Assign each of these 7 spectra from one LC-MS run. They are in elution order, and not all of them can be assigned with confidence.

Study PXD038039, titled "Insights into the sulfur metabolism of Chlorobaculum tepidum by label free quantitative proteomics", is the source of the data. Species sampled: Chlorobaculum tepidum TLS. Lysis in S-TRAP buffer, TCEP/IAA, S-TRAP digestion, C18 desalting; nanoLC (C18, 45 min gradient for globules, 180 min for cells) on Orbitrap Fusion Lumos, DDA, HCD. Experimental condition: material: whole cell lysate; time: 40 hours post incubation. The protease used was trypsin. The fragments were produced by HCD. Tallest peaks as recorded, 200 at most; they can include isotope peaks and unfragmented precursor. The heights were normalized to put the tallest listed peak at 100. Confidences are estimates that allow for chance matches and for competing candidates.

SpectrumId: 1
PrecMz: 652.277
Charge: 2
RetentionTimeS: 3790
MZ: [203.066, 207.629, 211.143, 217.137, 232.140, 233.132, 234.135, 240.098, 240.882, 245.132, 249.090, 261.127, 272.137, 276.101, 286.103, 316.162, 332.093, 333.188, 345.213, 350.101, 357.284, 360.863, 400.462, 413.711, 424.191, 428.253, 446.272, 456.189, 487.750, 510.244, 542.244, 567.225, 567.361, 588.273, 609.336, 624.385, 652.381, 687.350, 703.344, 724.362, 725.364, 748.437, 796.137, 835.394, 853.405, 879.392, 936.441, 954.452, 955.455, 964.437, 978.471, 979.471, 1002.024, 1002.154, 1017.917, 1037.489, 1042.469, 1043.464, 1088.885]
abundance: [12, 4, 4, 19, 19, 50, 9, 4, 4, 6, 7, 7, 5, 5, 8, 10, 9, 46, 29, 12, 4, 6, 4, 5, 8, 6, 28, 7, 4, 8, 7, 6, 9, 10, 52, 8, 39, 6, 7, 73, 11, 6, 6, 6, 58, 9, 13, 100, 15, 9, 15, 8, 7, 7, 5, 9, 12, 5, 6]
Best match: DSM(ox)TEDYITGR (high)
Share of listed intensity explained: 57%; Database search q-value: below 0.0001
Assignments: b2 203.066, y2 232.140, int M(ox)T 249.090, b3-CH4SO 286.103, y3-NH3 316.162, b3-H2O 332.093, y3 333.188, b3 350.101, y4 446.272, y9-H2O++ 542.244, y5 609.336, y6 724.362, y6 M+1 725.364, y7-H2O 835.394, y7 853.405, y8-H2O 936.441, y8 954.452, y8 M+1 955.455, y9-CH4SO 1037.489

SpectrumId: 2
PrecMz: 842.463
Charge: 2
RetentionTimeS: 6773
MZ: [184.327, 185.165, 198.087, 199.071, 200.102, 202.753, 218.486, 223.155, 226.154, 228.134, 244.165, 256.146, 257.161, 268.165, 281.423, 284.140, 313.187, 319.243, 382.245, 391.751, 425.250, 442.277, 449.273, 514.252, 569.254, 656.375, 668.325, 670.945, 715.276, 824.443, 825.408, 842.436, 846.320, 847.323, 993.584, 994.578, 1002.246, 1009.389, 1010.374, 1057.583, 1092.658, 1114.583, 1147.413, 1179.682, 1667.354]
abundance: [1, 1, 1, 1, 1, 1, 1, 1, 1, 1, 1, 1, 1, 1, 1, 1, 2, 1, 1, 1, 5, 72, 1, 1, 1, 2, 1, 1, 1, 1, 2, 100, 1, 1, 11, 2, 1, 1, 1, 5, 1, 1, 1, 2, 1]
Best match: QALQSVPAGM(ox)VLIAGGR (low)
Assignments: b2 200.102, b3 313.187, y11-CH4SO 993.584, y11 1057.583, y12-CH4SO 1092.658, y13-CH4SO 1179.682

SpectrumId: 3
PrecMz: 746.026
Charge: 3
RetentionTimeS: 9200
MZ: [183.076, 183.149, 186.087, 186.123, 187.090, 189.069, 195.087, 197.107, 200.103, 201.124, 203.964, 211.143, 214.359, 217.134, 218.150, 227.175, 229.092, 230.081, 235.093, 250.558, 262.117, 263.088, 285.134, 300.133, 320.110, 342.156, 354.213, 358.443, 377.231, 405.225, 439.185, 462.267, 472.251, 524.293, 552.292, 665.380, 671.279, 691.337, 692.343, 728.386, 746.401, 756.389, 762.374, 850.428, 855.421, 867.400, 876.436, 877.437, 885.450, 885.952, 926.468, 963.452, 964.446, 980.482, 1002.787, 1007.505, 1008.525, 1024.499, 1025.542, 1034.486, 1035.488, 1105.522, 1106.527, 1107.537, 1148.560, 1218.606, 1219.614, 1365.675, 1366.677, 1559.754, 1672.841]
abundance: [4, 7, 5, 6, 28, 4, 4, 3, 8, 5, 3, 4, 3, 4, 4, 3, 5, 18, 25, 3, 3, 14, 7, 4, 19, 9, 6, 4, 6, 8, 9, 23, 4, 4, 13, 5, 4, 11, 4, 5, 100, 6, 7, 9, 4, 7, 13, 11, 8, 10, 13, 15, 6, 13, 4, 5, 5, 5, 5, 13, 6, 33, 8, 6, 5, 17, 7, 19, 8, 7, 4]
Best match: MMGFPIGHFIAASNANDSVTR (high)
Share of listed intensity explained: 49%; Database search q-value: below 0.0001
Assignments: int PI-CO 183.149, int NA 186.087, int MG 189.069, int GH 195.087, int VT 201.124, int PI 211.143, a2 235.093, b2 263.088, int HF 285.134, b3 320.110, int GHF 342.156, int PIGH 405.225, y4 462.267, int PIGHF 552.292, int PIGHFI 665.380, y6 691.337, y6 M+1 692.343, y7 762.374, y17++ 885.450, y17++ M+1 885.952, y9 963.452, y10 1034.486, y10 M+1 1035.488, y11 1105.522, y11 M+1 1106.527, y11 M+2 1107.537, y12 1218.606, y12 M+1 1219.614, y13 1365.675, y13 M+1 1366.677, y15 1559.754, y16 1672.841

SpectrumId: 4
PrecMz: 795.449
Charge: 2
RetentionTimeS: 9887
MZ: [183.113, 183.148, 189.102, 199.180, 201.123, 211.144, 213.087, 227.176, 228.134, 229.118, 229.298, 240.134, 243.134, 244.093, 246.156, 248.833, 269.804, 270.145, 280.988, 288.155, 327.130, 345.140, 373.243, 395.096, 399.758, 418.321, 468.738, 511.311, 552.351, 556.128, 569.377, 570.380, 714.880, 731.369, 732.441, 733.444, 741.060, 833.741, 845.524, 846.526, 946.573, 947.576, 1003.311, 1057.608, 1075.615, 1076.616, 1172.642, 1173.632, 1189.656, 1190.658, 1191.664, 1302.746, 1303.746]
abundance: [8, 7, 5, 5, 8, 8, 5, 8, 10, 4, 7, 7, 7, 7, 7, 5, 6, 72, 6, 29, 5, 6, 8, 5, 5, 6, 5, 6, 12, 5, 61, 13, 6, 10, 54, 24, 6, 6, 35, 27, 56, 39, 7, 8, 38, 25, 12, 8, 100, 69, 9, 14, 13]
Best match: SSLINETLYPLLAR (high)
Share of listed intensity explained: 85%; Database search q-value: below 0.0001
Assignments: int SL-H2O 183.113, int PL-CO 183.148, int LI-CO 199.180, int SL 201.123, int PL 211.144, int LI 227.176, int IN 228.134, int NE 244.093, y2 246.156, b3-H2O 270.145, b3 288.155, int NET-H2O 327.130, int NET 345.140, y5-NH3 552.351, y5 569.377, y5 M+1 570.380, y6 732.441, y6 M+1 733.444, y7 845.524, y7 M+1 846.526, y8 946.573, y8 M+1 947.576, y9-H2O 1057.608, y9 1075.615, y9 M+1 1076.616, y10-NH3 1172.642, y10 1189.656, y10 M+1 1190.658, y10 M+2 1191.664, y11 1302.746, y11 M+1 1303.746

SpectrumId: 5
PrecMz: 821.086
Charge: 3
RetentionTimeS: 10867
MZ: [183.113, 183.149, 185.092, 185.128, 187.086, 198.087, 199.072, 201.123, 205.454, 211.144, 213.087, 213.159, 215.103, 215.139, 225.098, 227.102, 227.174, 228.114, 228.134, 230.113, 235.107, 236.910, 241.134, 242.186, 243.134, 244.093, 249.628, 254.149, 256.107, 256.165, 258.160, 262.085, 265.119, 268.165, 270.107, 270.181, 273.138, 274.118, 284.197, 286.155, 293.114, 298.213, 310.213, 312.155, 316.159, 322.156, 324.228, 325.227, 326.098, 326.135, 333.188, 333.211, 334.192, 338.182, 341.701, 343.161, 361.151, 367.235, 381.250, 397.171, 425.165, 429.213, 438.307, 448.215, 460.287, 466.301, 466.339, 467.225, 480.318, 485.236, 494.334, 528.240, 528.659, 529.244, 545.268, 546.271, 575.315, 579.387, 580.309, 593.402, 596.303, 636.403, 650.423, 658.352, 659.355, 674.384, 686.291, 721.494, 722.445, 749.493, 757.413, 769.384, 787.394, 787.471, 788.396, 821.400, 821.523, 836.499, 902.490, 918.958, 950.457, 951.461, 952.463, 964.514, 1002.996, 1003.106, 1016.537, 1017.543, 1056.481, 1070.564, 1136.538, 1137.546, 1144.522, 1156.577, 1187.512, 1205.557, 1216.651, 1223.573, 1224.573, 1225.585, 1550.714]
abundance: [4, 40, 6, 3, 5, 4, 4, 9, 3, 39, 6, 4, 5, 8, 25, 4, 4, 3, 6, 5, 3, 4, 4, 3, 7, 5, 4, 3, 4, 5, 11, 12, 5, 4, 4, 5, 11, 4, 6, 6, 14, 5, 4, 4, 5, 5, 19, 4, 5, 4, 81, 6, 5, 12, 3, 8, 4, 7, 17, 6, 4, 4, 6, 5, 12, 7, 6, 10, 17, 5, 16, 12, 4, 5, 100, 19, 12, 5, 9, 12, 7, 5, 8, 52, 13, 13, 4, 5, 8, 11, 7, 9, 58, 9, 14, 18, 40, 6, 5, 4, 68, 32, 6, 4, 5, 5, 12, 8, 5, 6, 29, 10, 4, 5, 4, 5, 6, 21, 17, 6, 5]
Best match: VGVPILGLVENM(ox)SWYELPDGTR (high)
Share of listed intensity explained: 67%; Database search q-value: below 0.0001
Assignments: int PI-CO 183.149, int PD-CO 185.092, int PI 211.144, int PD 213.087, int LV 213.159, int EL-CO 215.139, int IL 227.174, int EL 243.134, int EN 244.093, int GVP 254.149, int SW-H2O 256.107, b3 256.165, y2-H2O 258.160, int NM(ox) 262.085, int YE-CO 265.119, int PDG 270.107, int GLV 270.181, y5++ 273.138, int SW 274.118, int ILG 284.197, int YE 293.114, int VPI 310.213, y3-NH3 316.159, int PIL 324.228, y3 333.188, y3 M+1 334.192, int VEN 343.161, int GVPI 367.235, int PILG 381.250, a5 438.307, y4 448.215, b5 466.301, int PILGL 494.334, y5-NH3 528.240, y5-NH3 M+1 529.244, y5 545.268, y5 M+1 546.271, b6 579.387, int PILGLV 593.402, b7 636.403, y6 658.352, y6 M+1 659.355, a8 721.494, b8 749.493, y7-H2O 769.384, y7 787.394, y7 M+1 788.396, y8 950.457, y8 M+1 951.461, y8 M+2 952.463, y9 1136.538, y9 M+1 1137.546, y10-H2O 1205.557, y10 1223.573, y10 M+1 1224.573, y10 M+2 1225.585

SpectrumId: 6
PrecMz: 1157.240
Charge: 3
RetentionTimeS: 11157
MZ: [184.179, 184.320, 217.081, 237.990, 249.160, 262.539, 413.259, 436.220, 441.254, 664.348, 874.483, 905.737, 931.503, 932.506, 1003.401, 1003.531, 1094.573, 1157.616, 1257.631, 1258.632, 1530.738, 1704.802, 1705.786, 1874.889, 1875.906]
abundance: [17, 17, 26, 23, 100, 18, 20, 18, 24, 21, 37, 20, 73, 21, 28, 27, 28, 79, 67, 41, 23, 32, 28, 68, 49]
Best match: YIDTGGNAPVMLLLHGISSSADYYGPSMSLLAR (low)
Assignments: int DT 217.081, a2 249.160, int PVML 441.254, y8 874.483, y9 931.503, y9 M+1 932.506, y10 1094.573, y11 1257.631, y11 M+1 1258.632, y14 1530.738, y16 1704.802, y18 1874.889, y18 M+1 1875.906

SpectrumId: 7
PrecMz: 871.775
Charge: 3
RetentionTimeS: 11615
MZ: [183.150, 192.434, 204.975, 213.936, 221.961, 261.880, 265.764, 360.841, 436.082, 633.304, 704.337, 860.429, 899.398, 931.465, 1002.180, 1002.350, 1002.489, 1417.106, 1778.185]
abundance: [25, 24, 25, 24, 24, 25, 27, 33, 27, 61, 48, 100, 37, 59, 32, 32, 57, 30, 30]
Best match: GEHNLYNALSSVAAALAAGVAPETMR (low)
Assignments: y5 633.304, y6 704.337, y8 860.429, b8 899.398, y9 931.465